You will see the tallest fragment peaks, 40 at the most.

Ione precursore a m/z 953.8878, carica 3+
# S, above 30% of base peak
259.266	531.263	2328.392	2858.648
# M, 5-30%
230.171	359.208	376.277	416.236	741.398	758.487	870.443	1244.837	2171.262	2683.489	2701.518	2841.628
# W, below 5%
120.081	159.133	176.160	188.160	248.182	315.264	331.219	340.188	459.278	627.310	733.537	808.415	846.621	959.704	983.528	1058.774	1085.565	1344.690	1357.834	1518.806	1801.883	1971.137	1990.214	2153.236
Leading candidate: [TMT6plex]-EGDPLEIFVDRDGEVILK[TMT6plex]K[TMT6plex] [0.99]
Molecular formula: C121[13C]12H218N27[15N]3O38
Theoretical neutral mass: 2858.6362 Da
Bonds covered: 12 of 18
From protein: Stage V sporulation protein T (spoVT, P37554)
Residues: 30-48
Protein's organism: Bacillus subtilis
Residues whose order the peaks leave open: E1-G2, P4-L5, F8-D10, R11-D12, G13-E14
Matched peaks:
376.277 y1 +K[TMT6plex]
733.537 y2 +K[TMT6plex]
846.621 y3 +L
959.704 y4 +I
1058.774 y5 +V
1244.837 y7 +GE
758.487 y9^2 +RD
1990.214 y13
416.236 b2 +[TMT6plex]-EG
531.263 b3 +D
741.398 b5 +PL
870.443 b6 +E
983.528 b7 +I
1344.690 b10 +FVD
808.415 b12^2 +RD
1801.883 b14 +GE
331.219 a1
340.188 internal PLE
120.081 immonium F
230.171 whole tag

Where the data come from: organism=Bacillus subtilis PY79. Experimental condition: strain: PY79; material: mature spores; extract: high pH reversed-phase peptide fraction; fraction: 4. The protease here was trypsin. What were the spectra measured on? Orbitrap Fusion.